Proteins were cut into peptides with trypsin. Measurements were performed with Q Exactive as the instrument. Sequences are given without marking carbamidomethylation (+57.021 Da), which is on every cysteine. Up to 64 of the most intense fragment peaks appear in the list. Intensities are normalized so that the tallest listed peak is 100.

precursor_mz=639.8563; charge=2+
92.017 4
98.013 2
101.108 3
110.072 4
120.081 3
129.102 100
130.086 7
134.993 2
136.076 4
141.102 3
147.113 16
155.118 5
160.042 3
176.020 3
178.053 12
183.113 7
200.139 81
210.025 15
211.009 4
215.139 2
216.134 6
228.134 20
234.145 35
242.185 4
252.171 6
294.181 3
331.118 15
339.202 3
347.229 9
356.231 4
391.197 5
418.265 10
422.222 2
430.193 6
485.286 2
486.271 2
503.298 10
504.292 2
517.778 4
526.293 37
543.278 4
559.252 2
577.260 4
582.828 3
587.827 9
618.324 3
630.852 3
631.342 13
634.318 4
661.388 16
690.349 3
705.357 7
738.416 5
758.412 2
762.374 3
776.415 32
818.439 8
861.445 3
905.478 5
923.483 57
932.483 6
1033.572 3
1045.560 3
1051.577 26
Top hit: NIKFN[+0.9840]GSVAISK 99%
PTMs: deamidation on N5
Elemental formula: C57H95N15O18
Calculated monoisotopic mass: 1277.6980 Da
Share of listed intensity explained: 78%
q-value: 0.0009
Neutral mass: 1277.698 Da
Annotated peaks:
92.017 4 n/a
98.013 2 n/a
101.108 3 immonium K
110.072 4 n/a
120.081 3 immonium F
129.102 100 y(1)-H2O
130.086 7 y(1)-NH3
134.993 2 n/a
136.076 4 n/a
141.102 3 n/a
147.113 16 y(1)
155.118 5 n/a
160.042 3 n/a
176.020 3 n/a
178.053 12 n/a
183.113 7 n/a
200.139 81 a(2)
210.025 15 n/a
211.009 4 n/a
215.139 2 n/a
216.134 6 y(2)-H2O
228.134 20 b(2)
234.145 35 y(2)
242.185 4 int IK
252.171 6 n/a
294.181 3 n/a
331.118 15 n/a
339.202 3 b(3)-NH3
347.229 9 y(3)
356.231 4 b(3)
391.197 5 int KFN[+0.9840]
418.265 10 y(4)
422.222 2 b(8)-H2O(2+)
430.193 6 n/a
485.286 2 b(4)-H2O
486.271 2 b(4)-NH3
503.298 10 b(4)
504.292 2 n/a
517.778 4 y(10)-NH3(2+)
526.293 37 y(10)(2+)
543.278 4 n/a
559.252 2 n/a
577.260 4 n/a
582.828 3 n/a
587.827 9 n/a
618.324 3 b(5)
630.852 3 precursor-H2O(2+)
631.342 13 precursor-NH3(2+)
634.318 4 n/a
661.388 16 y(7)
690.349 3 n/a
705.357 7 n/a
738.416 5 n/a
758.412 2 n/a
762.374 3 b(7)
776.415 32 y(8)
818.439 8 n/a
861.445 3 b(8)
905.478 5 y(9)-H2O
923.483 57 y(9)
932.483 6 b(9)
1033.572 3 y(10)-H2O
1045.560 3 b(10)
1051.577 26 y(10)